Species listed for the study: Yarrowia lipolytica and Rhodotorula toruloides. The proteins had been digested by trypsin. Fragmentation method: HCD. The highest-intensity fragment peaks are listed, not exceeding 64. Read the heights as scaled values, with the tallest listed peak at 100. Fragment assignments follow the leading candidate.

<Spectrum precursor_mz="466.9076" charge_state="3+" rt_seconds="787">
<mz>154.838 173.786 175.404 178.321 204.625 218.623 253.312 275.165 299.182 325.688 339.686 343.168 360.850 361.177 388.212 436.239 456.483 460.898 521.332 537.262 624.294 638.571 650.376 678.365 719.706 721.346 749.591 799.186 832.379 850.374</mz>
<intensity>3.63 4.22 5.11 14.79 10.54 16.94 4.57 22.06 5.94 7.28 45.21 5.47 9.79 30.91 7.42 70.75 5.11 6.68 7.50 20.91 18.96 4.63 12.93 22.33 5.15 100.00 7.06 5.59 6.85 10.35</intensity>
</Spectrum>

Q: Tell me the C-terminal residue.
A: Arginine (R).

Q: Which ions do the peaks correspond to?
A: 537.262: y_5, 624.294: y_6, 721.346: y_7, 361.177: y_7²⁺, 299.182: b_3, 436.239: b_4, 218.623: b_4²⁺, 275.165: b_5²⁺, 678.365: b_6, 339.686: b_6²⁺, 388.212: b_7²⁺, 832.379: y_8-H2O, 460.898: precursor-H2O³⁺

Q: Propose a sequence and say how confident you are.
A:
1) RAAHLEPSTSSSR - 99%

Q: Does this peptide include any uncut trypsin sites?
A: Yes: after R1 (1 in all).

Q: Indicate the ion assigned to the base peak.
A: The identity of the m/z 721.346 peak is y_7: the last 7 residues (PSTSSSR), charge 1+.